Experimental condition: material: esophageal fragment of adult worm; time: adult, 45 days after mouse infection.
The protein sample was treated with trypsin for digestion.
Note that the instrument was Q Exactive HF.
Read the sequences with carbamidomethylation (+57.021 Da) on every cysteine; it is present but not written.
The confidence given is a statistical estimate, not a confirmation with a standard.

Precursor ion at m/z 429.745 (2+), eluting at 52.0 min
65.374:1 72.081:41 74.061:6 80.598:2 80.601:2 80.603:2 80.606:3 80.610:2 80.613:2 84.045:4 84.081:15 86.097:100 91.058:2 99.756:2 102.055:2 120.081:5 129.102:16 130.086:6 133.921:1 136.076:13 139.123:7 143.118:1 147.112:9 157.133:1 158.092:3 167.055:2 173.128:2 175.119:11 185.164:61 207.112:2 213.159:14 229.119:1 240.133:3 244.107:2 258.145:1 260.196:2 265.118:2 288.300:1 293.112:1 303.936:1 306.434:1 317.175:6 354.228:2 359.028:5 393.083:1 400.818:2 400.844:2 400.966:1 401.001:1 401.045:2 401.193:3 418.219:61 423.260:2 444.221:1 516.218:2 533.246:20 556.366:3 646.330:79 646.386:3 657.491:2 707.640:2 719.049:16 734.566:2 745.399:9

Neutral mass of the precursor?
857.475 Da, the result of (m/z minus 1.00728) times 2.

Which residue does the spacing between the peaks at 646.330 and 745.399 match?
The separation is 99.069, consistent with valine (V) at residue mass 99.068.

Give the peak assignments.
175.119  y1 +R
418.219  y3 +GW
533.246  y4 +D
646.330  y5 +L
745.399  y6 +V
213.159  b2 +LV
158.092  y1-NH3
401.193  y3-NH3
516.218  y4-NH3
423.260  b4-H2O
185.164  a2
229.119  int LD
244.107  int GW
72.081  imm(V)
86.097  imm(L/I)

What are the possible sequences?
- LVLDGWR, 0.99

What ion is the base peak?
mz=86.097; ion=imm(L/I); description=the immonium ion of leucine or isoleucine